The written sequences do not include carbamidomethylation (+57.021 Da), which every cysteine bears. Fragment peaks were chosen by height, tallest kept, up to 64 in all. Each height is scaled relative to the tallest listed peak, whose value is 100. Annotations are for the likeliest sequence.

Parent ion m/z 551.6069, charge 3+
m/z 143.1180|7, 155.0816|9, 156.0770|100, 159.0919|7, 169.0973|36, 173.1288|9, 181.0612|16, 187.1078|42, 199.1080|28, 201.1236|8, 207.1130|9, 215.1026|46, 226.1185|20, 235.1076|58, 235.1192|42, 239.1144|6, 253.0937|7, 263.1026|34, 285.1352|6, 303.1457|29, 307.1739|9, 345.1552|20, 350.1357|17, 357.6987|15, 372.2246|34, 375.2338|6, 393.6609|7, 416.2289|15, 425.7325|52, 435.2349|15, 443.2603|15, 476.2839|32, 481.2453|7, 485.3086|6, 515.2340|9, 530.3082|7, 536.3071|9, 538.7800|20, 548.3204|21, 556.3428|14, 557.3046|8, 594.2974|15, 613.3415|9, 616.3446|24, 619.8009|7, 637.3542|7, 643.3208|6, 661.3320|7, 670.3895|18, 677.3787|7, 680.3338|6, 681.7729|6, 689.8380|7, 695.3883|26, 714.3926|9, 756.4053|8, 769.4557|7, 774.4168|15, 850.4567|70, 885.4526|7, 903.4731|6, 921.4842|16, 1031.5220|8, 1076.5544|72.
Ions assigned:
156.0770 → y1 +H
303.1457 → y2 +F
416.2289 → y3 +L
616.3446 → y5 +TV
850.4567 → y7 +PH
425.7325 → y7^2
1076.5544 → y9 +PE
538.7800 → y9^2
215.1026 → b2 +VD
285.1352 → y2-H2O
481.2453 → y8-H2O^2
594.2974 → y10-NH3^2
187.1078 → a2
173.1288 → internal TV-CO
201.1236 → internal TV
207.1130 → internal FS-CO
226.1185 → internal QP
235.1076 → internal FS
235.1192 → internal PH
239.1144 → internal HT
263.1026 → internal DF
350.1357 → internal DFS
435.2349 → internal PHTV
548.3204 → internal PHTVL
661.3320 → internal PEPHTV
695.3883 → internal PHTVLF
Peptide: VDFSQPEPHTVLFH
Probability correct: 0.99
Modified residues: none | Chemical formula: C77H109N19O22 | Mass error: -0.4 ppm | Bond coverage: 7 of 13 | Neutral mass: 1651.799 Da | Order taken from the database: V1-D2, F3-Q5, P6-E7, P8-H9, T10-V11

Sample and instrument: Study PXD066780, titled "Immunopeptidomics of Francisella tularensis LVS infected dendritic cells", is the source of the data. No enzymatic digestion preceded the measurement of these peptides. These spectra were measured on Q Exactive.